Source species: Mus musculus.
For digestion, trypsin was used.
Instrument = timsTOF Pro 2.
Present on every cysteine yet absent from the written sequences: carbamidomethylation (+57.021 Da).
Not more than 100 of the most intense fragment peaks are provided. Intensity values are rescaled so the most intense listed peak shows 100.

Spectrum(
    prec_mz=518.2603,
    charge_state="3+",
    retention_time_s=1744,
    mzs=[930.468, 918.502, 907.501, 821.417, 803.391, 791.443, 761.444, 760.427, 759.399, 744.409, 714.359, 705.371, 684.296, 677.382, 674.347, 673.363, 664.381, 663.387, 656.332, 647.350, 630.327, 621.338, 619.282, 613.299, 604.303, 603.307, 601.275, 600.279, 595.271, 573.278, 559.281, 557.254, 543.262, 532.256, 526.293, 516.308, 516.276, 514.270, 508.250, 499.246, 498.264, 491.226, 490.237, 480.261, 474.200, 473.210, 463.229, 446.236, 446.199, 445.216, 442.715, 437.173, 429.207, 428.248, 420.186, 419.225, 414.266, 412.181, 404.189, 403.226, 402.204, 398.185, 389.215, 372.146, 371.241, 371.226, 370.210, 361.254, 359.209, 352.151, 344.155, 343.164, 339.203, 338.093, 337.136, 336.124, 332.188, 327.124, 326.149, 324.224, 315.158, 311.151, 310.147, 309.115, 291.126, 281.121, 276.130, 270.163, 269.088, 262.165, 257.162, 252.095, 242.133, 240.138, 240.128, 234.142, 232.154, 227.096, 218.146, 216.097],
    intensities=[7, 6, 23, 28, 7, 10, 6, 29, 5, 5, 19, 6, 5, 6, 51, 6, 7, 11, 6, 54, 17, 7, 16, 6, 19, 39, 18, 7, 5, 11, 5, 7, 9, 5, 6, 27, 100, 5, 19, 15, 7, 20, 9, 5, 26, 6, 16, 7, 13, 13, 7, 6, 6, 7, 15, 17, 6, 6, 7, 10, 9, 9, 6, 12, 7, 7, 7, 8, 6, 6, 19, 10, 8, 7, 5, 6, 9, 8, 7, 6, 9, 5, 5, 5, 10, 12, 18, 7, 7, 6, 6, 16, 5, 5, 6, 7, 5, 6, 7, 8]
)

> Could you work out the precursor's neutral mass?
1551.759 Da, which is the difference m/z − 1.00728 multiplied by 3.

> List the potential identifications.
QASGFQLFASPSGQK (high)

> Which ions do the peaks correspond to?
int(ASG) at 216.10 | y2-H2O at 257.16 | b4-H2O at 326.15 | b4-NH3 at 327.12 | y3 at 332.19 | int(ASPS) at 343.16 | b4 at 344.16 | int(FQL) at 389.22 | y4-NH3 at 402.20 | y4 at 419.23 | int(SGFQ) at 420.19 | int(GFQL) at 446.24 | a5 at 463.23 | b5-H2O at 473.21 | b5-NH3 at 474.20 | b5 at 491.23 | y5-H2O at 498.26 | y5-NH3 at 499.25 | y5 at 516.28 | b6-H2O at 601.28 | y6 at 603.31 | b6 at 619.28 | y7-H2O at 656.33 | y7 at 674.35 | b7-H2O at 714.36 | y8-H2O at 803.39 | y8 at 821.42

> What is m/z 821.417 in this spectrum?
The signal at m/z 821.417 is annotated y8: the last 8 residues (FASPSGQK), charge 1+.